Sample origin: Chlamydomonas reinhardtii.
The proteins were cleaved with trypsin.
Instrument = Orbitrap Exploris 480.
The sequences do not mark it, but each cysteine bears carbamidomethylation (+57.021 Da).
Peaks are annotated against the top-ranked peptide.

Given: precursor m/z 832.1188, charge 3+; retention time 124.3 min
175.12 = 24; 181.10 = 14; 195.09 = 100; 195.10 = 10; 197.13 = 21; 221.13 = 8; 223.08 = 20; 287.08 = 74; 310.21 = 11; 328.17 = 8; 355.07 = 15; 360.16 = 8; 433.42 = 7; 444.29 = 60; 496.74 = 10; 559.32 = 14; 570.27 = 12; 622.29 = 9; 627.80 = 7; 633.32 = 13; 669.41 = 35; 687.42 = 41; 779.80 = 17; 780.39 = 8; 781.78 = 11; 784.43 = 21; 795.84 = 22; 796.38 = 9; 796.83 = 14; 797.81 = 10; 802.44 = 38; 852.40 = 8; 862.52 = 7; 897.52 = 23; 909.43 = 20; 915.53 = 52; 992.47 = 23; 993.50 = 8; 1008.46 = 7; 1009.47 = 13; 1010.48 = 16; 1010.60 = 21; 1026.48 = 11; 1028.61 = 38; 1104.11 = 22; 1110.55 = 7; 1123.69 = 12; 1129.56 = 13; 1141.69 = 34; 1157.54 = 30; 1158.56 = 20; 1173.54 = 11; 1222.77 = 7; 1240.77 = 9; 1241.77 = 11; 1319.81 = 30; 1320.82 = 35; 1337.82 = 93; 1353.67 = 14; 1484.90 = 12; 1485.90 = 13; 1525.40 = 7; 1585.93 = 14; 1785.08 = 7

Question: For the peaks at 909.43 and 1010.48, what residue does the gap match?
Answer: The match is threonine (T): gap 101.05, residue mass 101.05.

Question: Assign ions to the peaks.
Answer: 175.12 y1; 197.13 int PV; 310.21 int PVL; 444.29 y4; 496.74 b8-H2O 2+; 559.32 y5; 570.27 b9-H2O 2+; 622.29 int PTFFE; 627.80 b10 2+; 633.32 b5; 669.41 y12 2+; 687.42 y6; 780.39 b6; 784.43 y7-H2O; 802.44 y7; 897.52 y8-H2O; 909.43 b7; 915.53 y8; 992.47 b8-H2O; 1010.48 b8; 1010.60 y9-H2O; 1028.61 y9; 1104.11 y19 2+; 1123.69 y10-H2O; 1129.56 a9; 1141.69 y10; 1157.54 b9; 1240.77 y11; 1241.77 y11 13C; 1319.81 y12-H2O; 1320.82 y12-H2O 13C; 1337.82 y12; 1353.67 b11; 1484.90 y13; 1485.90 y13 13C; 1585.93 y14

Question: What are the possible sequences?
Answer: RMPTFFETFPVLLLDKDGIVR [near certain, 99%]